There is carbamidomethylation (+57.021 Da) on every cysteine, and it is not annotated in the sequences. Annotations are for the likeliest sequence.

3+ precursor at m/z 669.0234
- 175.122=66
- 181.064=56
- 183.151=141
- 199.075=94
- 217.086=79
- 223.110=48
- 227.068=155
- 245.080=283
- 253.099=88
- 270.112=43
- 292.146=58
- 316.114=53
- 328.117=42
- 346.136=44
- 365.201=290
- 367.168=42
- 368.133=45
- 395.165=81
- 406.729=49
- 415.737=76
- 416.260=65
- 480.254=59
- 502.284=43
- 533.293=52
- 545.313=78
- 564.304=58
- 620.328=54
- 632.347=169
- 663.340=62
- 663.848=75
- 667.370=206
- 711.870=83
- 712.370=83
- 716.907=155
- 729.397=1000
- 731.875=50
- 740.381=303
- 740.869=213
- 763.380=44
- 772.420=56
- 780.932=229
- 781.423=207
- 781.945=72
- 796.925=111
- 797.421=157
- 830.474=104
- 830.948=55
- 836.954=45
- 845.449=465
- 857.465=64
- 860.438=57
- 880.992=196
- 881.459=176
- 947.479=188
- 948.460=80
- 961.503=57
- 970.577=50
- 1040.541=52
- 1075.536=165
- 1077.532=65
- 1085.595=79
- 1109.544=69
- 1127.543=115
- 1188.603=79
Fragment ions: 175.122 (y1+), 217.086 (a2+), 227.068 (b2-H2O+), 245.080 (b2+), 328.117 (b3-H2O+), 346.136 (b3+), 663.340 (precursor-NH3+++), 667.370 (y11++), 716.907 (y12++), 763.380 (y6+), 772.420 (y13-NH3++), 780.932 (y13++), 830.474 (y14++), 880.992 (y15++)
Interpretation: EDTVQVSTLLRPPHCPR (prob. 90%)
Calculated monoisotopic mass: 2004.0211 Da | Precursor mass error: +13.6 ppm | Bond coverage: 7 of 16 | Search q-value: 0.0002 | Source protein: Peptidyl-prolyl cis-trans isomerase FKBP10 (FKBP10, Q96AY3) | Location: 153-169 | Taxon: Homo sapiens | Precursor neutral mass: 2004.048 Da | Order taken from the database: E1-D2, S7-R11, P12-P16
Likely also present: EDAPIGPHLQSMPSEQIR, 3+, precursor 669.01. Ions: 545.313 (y4+), 632.347 (y5+), 729.397 (y6+), 860.438 (y7+), 947.479 (y8+), 1075.536 (y9+)

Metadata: Species sampled: Homo sapiens. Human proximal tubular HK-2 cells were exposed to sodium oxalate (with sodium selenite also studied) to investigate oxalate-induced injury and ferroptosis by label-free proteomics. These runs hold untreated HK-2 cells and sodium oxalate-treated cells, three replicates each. Digestion of the proteins employed trypsin. The measurements used Q Exactive as the mass spectrometer and HCD for fragmentation.